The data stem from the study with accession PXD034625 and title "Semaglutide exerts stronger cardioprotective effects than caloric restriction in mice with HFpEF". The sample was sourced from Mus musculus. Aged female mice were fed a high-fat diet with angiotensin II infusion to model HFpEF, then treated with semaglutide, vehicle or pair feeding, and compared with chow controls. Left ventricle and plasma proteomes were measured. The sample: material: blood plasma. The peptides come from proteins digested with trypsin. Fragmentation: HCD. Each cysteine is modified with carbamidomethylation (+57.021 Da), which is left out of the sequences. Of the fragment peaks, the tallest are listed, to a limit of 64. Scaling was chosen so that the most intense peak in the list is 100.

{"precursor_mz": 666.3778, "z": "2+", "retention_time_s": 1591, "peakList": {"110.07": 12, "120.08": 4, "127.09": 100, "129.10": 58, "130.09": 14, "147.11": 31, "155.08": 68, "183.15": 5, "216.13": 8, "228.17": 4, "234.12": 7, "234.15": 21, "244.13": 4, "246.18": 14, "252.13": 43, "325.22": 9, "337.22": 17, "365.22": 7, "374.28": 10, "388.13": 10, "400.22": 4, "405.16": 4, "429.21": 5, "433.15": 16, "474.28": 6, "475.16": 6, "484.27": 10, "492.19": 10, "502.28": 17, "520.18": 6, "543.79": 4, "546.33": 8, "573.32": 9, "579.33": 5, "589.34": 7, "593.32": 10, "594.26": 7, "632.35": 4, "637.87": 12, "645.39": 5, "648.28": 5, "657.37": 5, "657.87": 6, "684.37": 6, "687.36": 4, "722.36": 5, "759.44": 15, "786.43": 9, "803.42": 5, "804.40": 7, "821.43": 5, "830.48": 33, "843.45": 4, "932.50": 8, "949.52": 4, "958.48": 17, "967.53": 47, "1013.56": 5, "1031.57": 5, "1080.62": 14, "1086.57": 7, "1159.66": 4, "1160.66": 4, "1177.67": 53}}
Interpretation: GPPIHANVGDKVK [99%]
Formula: C59H98N18O17
Precursor error: +4.0 ppm
Explained intensity: 82%
Protein match: Ceruloplasmin (Cp, Q61147)
Residues: 804-816
Specificity: one end was not made by the enzyme
Annotation: 147.11 (y1), 246.18 (y2), 374.28 (y3), 546.33 (y5), 645.39 (y6), 759.44 (y7), 830.48 (y8), 967.53 (y9), 484.27 (y9++), 1080.62 (y10), 1177.67 (y11), 589.34 (y11++), 637.87 (y12++), 155.08 (b2), 252.13 (b3), 365.22 (b4), 502.28 (b5), 573.32 (b6), 687.36 (b7), 786.43 (b8), 843.45 (b9), 958.48 (b10), 1086.57 (b11), 543.79 (b11++), 593.32 (b12++), 129.10 (y1-H2O), 130.09 (y1-NH3), 228.17 (y2-H2O), 949.52 (y9-H2O), 1159.66 (y11-H2O), 234.12 (b3-H2O), 127.09 (a2), 337.22 (a4), 474.28 (a5), 657.37 (parent-H2O++), 216.13 (int(DK-CO)), 244.13 (int(DK)), 400.22 (int(VGDK)), 632.35 (int(PIHANV)), 110.07 (imm. H), 657.87 (parent-H2O++ isotope), 1160.66 (y11-H2O isotope)